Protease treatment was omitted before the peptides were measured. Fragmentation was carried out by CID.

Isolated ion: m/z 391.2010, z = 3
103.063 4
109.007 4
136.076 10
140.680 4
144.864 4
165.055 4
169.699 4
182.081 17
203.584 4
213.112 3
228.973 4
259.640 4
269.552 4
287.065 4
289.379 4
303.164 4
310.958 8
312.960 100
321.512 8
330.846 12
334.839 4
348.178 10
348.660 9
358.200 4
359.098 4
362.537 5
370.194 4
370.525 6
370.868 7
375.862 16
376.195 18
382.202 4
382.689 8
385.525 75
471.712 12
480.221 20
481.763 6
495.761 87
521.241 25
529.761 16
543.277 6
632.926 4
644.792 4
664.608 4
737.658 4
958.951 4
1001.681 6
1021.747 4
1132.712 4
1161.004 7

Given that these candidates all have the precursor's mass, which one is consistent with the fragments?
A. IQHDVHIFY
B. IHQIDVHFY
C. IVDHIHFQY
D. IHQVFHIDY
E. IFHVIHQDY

C.

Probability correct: 95%
Ion assignments: 182.081 = y1, 480.221 = y7(2+), 529.761 = y8(2+), 358.200 = b6(2+), 495.761 = b8(2+), 471.712 = y7-NH3(2+), 521.241 = y8-NH3(2+), 385.525 = precursor-NH3(3+), 136.076 = imm Y